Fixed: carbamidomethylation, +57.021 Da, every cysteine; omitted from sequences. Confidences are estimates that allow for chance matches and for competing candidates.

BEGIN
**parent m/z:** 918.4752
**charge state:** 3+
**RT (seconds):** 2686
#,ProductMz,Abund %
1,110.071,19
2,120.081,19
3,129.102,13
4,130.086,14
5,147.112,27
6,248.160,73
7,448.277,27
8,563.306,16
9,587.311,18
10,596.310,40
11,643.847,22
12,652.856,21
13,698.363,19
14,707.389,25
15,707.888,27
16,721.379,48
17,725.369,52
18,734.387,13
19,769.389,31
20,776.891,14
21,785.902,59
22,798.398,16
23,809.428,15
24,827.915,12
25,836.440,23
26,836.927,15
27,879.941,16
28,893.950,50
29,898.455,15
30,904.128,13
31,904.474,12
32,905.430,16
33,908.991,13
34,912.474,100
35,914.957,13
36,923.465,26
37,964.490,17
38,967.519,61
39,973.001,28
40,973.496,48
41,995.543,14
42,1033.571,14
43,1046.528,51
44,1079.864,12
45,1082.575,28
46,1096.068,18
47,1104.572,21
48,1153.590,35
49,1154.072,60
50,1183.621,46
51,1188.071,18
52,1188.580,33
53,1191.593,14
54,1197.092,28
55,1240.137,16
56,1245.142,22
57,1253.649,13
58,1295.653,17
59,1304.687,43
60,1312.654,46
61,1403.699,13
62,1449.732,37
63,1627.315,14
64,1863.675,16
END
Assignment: (carb)-VTGPRLVSNHSLHETSSVFVDSLTK, 99%
Chemical formula: C119H193N35O40 | Precursor error: -3.9 ppm | Protein: Filamin-A (FLNA, P21333) | Residues: 2516-2540
What each peak is: 110.071 = imm H; 120.081 = imm F; 129.102 = y1-H2O; 130.086 = y1-NH3; 147.112 = y1; 248.160 = y2; 448.277 = y4; 563.306 = y5; 587.311 = b11-H2O++; 596.310 = b11++; 643.847 = b12-H2O++; 652.856 = b12++; 721.379 = b13++; 725.369 = y13++; 776.891 = b14-H2O++; 785.902 = b14++; 809.428 = y7; 827.915 = b15-NH3++; 836.440 = b15++; 879.941 = b16++; 893.950 = y16++; 912.474 = precursor-H2O+++; 914.957 = b17-NH3++; 923.465 = b17++; 964.490 = b18-NH3++; 967.519 = b9; 973.001 = b18++; 973.496 = b18++ isotope; 995.543 = y9; 1046.528 = b19++; 1082.575 = y10; 1096.068 = b20++; 1104.572 = b10; 1153.590 = b21++; 1183.621 = y11; 1188.071 = b22-H2O++; 1188.580 = b22-NH3++; 1197.092 = b22++; 1245.142 = b23-NH3++; 1253.649 = b23++; 1295.653 = y12-NH3; 1304.687 = b12; 1312.654 = y12; 1449.732 = y13

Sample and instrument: Material from Homo sapiens was analysed. Enzymatic digestion was performed using trypsin. Fragmentation method: HCD.